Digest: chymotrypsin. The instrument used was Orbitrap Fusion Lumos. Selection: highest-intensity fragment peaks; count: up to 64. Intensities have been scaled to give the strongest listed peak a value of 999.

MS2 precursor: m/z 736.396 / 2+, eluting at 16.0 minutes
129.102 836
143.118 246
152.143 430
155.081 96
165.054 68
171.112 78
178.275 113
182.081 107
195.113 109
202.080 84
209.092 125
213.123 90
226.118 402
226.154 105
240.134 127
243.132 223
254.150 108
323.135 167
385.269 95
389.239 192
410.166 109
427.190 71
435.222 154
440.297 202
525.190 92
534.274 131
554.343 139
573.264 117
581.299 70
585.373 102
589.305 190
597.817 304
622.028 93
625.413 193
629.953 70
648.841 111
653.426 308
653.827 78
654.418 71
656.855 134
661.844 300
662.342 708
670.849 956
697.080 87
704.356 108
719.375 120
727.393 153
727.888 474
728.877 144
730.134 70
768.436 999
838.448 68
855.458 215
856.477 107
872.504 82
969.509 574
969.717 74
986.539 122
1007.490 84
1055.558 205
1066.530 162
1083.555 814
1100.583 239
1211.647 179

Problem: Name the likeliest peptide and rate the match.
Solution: GIIRNVDSNNKEL, 0.99

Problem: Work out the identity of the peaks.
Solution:
a2 143.118
b2 171.112
int SN 202.080
y2-H2O 243.132
y3 389.239
b4 440.297
b5 554.343
b11-NH3^2 597.817
b12-H2O^2 661.844
b12^2 670.849
y6 704.356
parent-H2O^2 727.393
parent-NH3^2 727.888
b7 768.436
b8-NH3 838.448
b9 969.509
a10 1055.558
b10-NH3 1066.530
b10 1083.555
b11 1211.647

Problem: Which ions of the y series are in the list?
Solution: y3 and y6.

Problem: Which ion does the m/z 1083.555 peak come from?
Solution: m/z: 1083.555 | Ion: b10 | Description: the first 10 residues (GIIRNVDSNN), charge 1+

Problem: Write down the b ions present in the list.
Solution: b2, b4, b5, b7, b9, b10, b11 and b12.